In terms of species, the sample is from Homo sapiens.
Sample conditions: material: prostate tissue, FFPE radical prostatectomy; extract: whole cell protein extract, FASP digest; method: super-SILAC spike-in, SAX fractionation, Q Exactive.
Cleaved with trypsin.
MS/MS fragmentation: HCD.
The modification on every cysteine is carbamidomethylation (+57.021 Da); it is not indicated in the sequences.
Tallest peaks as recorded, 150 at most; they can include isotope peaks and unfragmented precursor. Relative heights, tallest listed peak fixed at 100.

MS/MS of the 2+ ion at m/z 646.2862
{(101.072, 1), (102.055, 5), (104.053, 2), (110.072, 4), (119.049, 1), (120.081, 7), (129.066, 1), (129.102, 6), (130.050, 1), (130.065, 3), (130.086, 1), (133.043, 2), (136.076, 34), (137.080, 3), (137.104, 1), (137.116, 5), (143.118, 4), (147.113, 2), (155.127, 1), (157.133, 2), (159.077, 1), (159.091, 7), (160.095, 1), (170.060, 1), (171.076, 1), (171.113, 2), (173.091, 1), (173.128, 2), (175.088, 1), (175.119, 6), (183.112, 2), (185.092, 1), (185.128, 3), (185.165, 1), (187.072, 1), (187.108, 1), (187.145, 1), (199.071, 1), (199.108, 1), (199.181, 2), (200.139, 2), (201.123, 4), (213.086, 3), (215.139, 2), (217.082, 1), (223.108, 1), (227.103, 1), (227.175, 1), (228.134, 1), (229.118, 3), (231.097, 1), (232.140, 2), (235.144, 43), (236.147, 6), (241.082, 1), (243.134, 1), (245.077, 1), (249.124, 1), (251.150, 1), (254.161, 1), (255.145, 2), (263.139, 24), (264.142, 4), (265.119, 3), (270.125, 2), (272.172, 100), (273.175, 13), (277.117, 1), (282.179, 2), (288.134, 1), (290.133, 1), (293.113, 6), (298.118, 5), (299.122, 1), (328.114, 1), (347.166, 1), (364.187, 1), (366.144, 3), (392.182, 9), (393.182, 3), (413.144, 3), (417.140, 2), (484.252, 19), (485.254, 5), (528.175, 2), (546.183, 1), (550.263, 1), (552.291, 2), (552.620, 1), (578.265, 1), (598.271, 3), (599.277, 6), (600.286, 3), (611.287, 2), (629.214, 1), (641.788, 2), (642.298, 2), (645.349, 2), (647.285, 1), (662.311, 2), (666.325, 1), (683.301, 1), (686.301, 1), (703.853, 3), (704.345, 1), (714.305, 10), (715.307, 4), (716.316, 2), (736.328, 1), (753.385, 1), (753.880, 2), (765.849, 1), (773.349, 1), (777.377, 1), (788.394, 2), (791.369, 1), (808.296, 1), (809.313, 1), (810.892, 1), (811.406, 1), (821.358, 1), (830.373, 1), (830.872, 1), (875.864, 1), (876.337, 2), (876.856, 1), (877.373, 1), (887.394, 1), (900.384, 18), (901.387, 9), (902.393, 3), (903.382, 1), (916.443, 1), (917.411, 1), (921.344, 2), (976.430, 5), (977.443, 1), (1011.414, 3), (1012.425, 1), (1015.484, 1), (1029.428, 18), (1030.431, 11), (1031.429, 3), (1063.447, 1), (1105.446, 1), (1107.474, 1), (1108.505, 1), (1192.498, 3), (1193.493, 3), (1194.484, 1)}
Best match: VYQ[+0.9840]WDDPDPR, probability 99%
Modified residues: deamidation on Q3
Chemical formula: C58H78N14O20
Theoretical neutral mass: 1290.5517 Da
Intensity explained: 67%
Bond coverage: 8 of 9
Species: Homo sapiens
Precursor neutral mass: 1290.558 Da
Order taken from the database: P7-D8
Assignments:
175.119,y1
272.172,y2
484.252,y4
599.277,y5
714.305,y6
900.384,y7
1029.428,y8
1192.498,y9
263.139,b2
392.182,b3
578.265,b4
254.161,y2-H2O
255.145,y2-NH3
1011.414,y8-H2O
235.144,a2
364.187,a3
550.263,a4
185.092,int. DP-CO
213.086,int. DP
265.119,int. YQ[+0.9840]-CO
293.113,int. YQ[+0.9840]
328.114,int. DDP
417.140,int. WDD
546.183,int. Q[+0.9840]WDD
136.076,imm(Y)
159.091,imm(W)
137.080,imm(Y) isotope
160.095,imm(W) isotope
236.147,a2 isotope
264.142,b2 isotope
273.175,y2 isotope
393.182,b3 isotope
485.254,y4 isotope
715.307,y6 isotope
716.316,y6 2nd isotope
901.387,y7 isotope
902.393,y7 2nd isotope
1012.425,y8-H2O isotope
1030.431,y8 isotope
1031.429,y8 2nd isotope
1193.493,y9 isotope